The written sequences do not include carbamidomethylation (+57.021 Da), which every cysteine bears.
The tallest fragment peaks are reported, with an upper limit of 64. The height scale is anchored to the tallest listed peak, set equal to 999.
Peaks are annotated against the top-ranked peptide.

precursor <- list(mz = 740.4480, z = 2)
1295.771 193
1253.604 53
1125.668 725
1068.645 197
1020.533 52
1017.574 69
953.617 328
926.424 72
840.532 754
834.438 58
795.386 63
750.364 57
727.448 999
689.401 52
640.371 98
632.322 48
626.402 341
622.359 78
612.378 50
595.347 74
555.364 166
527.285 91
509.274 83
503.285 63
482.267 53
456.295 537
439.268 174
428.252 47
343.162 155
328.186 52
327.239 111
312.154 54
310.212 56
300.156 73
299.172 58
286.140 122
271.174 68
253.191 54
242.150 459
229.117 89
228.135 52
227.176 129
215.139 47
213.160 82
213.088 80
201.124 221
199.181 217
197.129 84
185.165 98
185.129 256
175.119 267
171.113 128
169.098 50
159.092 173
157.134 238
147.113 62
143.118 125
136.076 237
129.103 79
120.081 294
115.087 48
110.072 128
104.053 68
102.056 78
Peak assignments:
  175.119 y1 +R
  456.295 y4 +PAL
  555.364 y5 +V
  626.402 y6 +A
  727.448 y7 +T
  840.532 y8 +L
  953.617 y9 +L
  1068.645 y10 +D
  1125.668 y11 +G
  1295.771 y13 +GL
  185.129 b2 +AL
  242.150 b3 +G
  527.285 b6 +LGD
  640.371 b7 +L
  271.174 y2-NH3
  439.268 y4-NH3
  509.274 b6-H2O
  622.359 b7-H2O
  157.134 a2
  612.378 a7
  143.118 internal-LG-CO
  169.098 internal-PA
  171.113 internal-LG
  197.129 internal-VP
  199.181 internal-LL-CO
  201.124 internal-DL-CO
  215.139 internal-LT
  227.176 internal-LL
  228.135 internal-GLG
  229.117 internal-DL
  286.140 internal-LGD
  343.162 internal-GLGD
Candidate: ALGLGDLLTAVPALR
P(correct): 99%
Mods: none
Molecular formula: C67H118N18O19
Theoretical neutral mass: 1478.8821 Da
Error: -0.4 ppm
Share of listed intensity explained: 74%
Bond coverage: 11 of 14
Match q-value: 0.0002
Source protein: Lipopolysaccharide core heptosyltransferase RfaQ (rfaQ, A0ABY3YWF6)
Location: 22-36

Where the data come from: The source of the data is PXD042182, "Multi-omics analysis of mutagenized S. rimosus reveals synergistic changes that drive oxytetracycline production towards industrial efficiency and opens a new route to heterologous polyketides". The sample analysed here came from Streptomyces rimosus subsp. rimosus. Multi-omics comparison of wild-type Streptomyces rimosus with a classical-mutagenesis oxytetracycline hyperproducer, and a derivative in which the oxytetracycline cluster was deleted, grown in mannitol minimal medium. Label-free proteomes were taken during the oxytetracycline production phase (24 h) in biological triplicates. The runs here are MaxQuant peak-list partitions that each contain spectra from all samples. Conditions of this sample: material: cells. Protein cleavage by trypsin. Spectra were acquired on Q Exactive HF. Fragments with a clear isotope pattern were recalculated as singly charged ions.